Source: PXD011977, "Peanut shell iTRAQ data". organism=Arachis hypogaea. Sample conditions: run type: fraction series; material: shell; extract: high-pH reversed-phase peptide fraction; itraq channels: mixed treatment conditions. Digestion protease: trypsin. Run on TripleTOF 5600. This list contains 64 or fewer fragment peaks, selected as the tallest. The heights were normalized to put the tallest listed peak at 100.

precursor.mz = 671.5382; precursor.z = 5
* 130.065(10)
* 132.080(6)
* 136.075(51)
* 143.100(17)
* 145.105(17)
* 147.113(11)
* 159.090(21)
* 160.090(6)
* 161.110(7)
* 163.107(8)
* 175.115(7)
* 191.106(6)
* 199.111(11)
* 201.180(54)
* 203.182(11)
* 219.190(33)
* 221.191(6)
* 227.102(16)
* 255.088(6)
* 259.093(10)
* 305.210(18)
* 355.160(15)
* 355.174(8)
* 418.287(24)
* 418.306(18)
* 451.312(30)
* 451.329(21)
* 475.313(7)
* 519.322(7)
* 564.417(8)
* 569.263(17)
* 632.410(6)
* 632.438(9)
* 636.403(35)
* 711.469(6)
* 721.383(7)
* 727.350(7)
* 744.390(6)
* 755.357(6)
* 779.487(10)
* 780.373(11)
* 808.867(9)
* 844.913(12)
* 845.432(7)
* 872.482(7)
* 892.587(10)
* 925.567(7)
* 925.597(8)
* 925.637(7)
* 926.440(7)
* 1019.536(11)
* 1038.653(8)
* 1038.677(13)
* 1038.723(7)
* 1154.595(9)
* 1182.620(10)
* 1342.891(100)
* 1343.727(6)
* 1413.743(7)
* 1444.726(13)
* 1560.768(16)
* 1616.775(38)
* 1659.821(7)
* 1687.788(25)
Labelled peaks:
136.075 Y immonium
159.090 W immonium
305.210 intact tag
355.160 int(PEQ)
451.312 y1+
636.403 y3+
780.373 b10++
872.482 b5+
1182.620 b7+
1444.726 b9+
1616.775 b11+
1687.788 b12+
Best candidate: (+304.21)-GQRPEFYFDDGAYPEQVDWIGQK(+304.21) (confidence 0.90)
Modifications: an iTRAQ 8-plex tag on the N-terminus and an iTRAQ 8-plex tag on K23
Elemental formula: C140[13C]14H221N37[15N]2O45
Matched intensity: 29%
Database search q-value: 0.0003
Measured neutral mass: 3352.655 Da
Order taken from the database: G1-E5, F6-Y7, F8-D9, Y13-I20, G21-Q22